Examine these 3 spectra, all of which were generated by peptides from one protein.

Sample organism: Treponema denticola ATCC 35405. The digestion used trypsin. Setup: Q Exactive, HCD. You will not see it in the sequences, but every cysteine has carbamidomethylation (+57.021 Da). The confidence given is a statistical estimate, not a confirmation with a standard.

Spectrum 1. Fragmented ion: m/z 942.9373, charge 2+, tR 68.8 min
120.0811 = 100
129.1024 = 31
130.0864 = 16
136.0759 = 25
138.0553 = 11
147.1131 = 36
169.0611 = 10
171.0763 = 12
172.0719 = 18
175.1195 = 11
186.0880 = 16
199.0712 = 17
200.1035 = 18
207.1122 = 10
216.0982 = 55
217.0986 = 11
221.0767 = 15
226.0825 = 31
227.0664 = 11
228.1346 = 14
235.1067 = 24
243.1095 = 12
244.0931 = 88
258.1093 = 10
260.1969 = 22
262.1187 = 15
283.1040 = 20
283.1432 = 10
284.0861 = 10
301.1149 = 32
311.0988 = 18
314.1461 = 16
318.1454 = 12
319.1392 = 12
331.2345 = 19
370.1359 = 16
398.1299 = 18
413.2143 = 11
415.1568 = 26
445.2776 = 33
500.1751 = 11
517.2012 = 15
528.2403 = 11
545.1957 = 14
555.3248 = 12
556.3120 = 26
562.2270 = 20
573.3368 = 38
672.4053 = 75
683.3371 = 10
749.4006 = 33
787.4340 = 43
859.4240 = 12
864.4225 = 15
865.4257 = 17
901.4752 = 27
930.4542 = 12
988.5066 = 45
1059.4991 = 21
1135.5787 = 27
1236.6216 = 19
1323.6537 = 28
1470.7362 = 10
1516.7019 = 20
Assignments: 147.1131: y1 +K | 260.1969: y2 +L | 331.2345: y3 +A | 445.2776: y4 +N | 573.3368: y5 +Q | 672.4053: y6 +V | 787.4340: y7 +D | 901.4752: y8 +N | 988.5066: y9 +S | 1135.5787: y10 +F | 1236.6216: y11 +T | 1323.6537: y12 +S | 1470.7362: y13 +F | 244.0931: b2 +NE | 301.1149: b3 +G | 415.1568: b4 +N | 562.2270: b5 +F | 129.1024: y1-H2O | 130.0864: y1-NH3 | 556.3120: y5-NH3 | 226.0825: b2-H2O | 227.0664: b2-NH3 | 283.1040: b3-H2O | 284.0861: b3-NH3 | 398.1299: b4-NH3 | 545.1957: b5-NH3 | 216.0982: a2 | 172.0719: internal-GN | 186.0880: internal-NA | 207.1122: internal-FS-CO | 217.0986: internal-FS-H2O | 228.1346: internal-VQ | 235.1067: internal-FS | 243.1095: internal-QN | 262.1187: internal-NF | 314.1461: internal-QNA | 319.1392: internal-GNF | 413.2143: internal-VQNA | 120.0811: immonium F
Match: NEGNFSTFSNDVQNALK, probability 99%

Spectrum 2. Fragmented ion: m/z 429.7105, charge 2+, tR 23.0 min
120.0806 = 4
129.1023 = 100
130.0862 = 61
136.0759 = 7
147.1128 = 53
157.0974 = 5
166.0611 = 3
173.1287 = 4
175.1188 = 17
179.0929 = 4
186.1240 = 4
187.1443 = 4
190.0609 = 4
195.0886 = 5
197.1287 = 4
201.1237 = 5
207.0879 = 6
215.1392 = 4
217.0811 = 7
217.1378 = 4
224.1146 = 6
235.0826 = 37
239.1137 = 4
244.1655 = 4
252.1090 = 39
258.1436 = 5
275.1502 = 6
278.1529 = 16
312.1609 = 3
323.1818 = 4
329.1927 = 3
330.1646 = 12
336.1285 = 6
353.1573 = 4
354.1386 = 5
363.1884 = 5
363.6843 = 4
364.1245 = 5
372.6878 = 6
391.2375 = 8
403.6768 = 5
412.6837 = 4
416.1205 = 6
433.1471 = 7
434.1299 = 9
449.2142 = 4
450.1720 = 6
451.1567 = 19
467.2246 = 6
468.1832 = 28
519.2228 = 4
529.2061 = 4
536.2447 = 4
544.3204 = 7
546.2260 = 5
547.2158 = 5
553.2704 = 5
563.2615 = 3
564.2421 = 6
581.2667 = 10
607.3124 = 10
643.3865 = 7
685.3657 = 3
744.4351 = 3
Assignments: 147.1128: y1 +K | 278.1529: y2 +M | 391.2375: y3 +L | 607.3124: y5 +TD | 372.6878: y6^2+ +H | 252.1090: b2 +NH | 353.1573: b3 +T | 468.1832: b4 +D | 581.2667: b5 +L | 129.1023: y1-H2O | 130.0862: y1-NH3 | 363.6843: y6-H2O^2+ | 235.0826: b2-NH3 | 336.1285: b3-NH3 | 450.1720: b4-H2O | 451.1567: b4-NH3 | 563.2615: b5-H2O | 564.2421: b5-NH3 | 224.1146: a2 | 553.2704: a5 | 217.0811: internal-TD | 239.1137: internal-HT | 330.1646: internal-TDL | 354.1386: internal-HTD | 467.2246: internal-HTDL
Match: NHTDLMK, probability 99%

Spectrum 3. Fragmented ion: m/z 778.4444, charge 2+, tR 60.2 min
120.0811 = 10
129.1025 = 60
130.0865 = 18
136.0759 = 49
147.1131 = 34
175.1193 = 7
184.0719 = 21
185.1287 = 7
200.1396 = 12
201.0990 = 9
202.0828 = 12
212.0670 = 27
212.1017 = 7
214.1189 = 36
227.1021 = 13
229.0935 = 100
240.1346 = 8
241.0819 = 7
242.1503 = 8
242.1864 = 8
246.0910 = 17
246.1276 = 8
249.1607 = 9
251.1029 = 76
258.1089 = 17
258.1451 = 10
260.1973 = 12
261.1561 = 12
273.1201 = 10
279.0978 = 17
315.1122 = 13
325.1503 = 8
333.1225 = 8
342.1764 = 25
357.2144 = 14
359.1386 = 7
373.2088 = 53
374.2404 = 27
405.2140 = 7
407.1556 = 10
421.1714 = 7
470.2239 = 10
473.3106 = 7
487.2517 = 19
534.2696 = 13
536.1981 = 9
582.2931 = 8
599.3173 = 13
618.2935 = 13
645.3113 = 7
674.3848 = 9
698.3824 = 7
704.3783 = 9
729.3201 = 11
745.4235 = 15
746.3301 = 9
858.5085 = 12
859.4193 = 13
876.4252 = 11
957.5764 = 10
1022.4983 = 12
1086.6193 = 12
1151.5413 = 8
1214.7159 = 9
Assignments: 147.1131: y1 +K | 260.1973: y2 +L | 374.2404: y3 +N | 473.3106: y4 +V | 674.3848: y6 +NS | 745.4235: y7 +A | 858.5085: y8 +I | 957.5764: y9 +V | 1086.6193: y10 +E | 1214.7159: y11 +K | 229.0935: b2 +NN | 342.1764: b3 +I | 599.3173: b5 +KE | 698.3824: b6 +V | 129.1025: y1-H2O | 130.0865: y1-NH3 | 242.1864: y2-H2O | 357.2144: y3-NH3 | 212.0670: b2-NH3 | 325.1503: b3-NH3 | 582.2931: b5-NH3 | 201.0990: a2 | 184.0719: internal-NS-H2O | 185.1287: internal-IA | 202.0828: internal-NS | 214.1189: internal-VN | 240.1346: internal-KE-H2O | 258.1451: internal-KE | 273.1201: internal-ANS
Match: NNIKEVIANSVNLK, probability 99%

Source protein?
Outer membrane protein beta-barrel domain-containing protein (TDE_2673, Q73JA2).

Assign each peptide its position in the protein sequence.
NEGNFSTFSNDVQNALK (41-57), NHTDLMK (90-96), NNIKEVIANSVNLK (215-228).

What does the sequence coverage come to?
Residue count: 38 covered of 235 total (16%).